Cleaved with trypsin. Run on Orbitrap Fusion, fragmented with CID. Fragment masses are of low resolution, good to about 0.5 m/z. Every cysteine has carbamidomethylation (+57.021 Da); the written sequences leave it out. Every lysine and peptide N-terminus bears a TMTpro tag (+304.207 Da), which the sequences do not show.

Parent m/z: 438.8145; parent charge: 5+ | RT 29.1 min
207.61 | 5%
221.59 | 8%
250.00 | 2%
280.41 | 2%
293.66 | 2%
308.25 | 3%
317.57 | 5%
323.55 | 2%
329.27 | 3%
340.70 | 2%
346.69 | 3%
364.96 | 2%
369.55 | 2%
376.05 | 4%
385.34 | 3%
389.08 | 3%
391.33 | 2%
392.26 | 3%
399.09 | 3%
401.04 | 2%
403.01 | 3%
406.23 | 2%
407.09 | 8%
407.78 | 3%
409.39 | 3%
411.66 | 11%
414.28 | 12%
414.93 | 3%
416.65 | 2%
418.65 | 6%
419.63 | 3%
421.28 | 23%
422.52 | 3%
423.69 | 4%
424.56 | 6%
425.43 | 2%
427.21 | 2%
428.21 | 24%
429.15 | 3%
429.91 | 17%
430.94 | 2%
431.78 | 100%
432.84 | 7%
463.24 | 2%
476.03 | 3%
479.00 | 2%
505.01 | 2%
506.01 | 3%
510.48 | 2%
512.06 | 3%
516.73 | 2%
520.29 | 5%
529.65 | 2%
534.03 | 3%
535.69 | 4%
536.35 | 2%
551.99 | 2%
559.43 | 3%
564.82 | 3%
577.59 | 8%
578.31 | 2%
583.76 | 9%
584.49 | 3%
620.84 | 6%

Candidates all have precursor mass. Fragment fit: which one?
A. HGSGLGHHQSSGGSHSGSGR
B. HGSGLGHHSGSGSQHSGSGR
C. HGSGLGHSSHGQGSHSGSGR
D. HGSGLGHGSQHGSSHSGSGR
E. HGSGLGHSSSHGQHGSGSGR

The answer is E. Number of matched b and y ions: 18 for A, 20 for B, 20 for C, 18 for D and 23 for E.

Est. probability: 0.98
Annotation: 414.28: a1 or y13+++; 463.24: y5; 520.29: y6; 577.59: y12++; 583.76: y19+++